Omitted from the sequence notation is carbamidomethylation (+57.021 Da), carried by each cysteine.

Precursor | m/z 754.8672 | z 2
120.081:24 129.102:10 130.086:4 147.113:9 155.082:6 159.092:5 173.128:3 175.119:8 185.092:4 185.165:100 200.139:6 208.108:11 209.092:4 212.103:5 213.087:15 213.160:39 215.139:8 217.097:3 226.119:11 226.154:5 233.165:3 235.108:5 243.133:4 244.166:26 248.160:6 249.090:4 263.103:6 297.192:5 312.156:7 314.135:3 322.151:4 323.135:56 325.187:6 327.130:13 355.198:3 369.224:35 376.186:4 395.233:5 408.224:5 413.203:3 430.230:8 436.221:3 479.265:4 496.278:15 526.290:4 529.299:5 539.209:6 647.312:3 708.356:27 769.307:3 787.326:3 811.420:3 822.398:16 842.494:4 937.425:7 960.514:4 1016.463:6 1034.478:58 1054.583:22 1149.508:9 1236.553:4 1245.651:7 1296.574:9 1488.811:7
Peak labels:
  147.113 y1
  248.160 y2
  395.233 y3
  496.278 y4
  708.356 y6
  822.398 y7
  937.425 y8
  1034.478 y9
  1149.508 y10
  1296.574 y11
  213.160 b2
  129.102 y1-H2O
  130.086 y1-NH3
  1016.463 y9-H2O
  185.165 a2
  185.092 internal DP-CO
  212.103 internal NP
  213.087 internal DP
  235.108 internal FD-CO
  263.103 internal FD
  314.135 internal PDT
  327.130 internal PDN
  376.186 internal IFD
  539.209 internal PDNPD
  120.081 immonium F
Assignment: VIFDPDNPDTFTK (confidence 0.99)
PTMs: none
Formula: C69H101N15O23
Calculated mass: 1507.7195 Da
Error: +0.2 ppm
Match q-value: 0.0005
Observed mass: 1507.720 Da
Residues whose order the peaks leave open: V1-I2, P8-D9

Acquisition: The study covers Spodoptera frugiperda and Trichoplusia ni. Conditions of this sample: strain: Sf21; material: cells; extract: tryptic peptides, high pH reversed-phase prefractionated; method: MaxQuant Andromeda peak list, HCD FTMS. Cleavage enzyme: trypsin. Peaks come from MaxQuant's processed lists, in which most multiply charged fragments are given as 1+.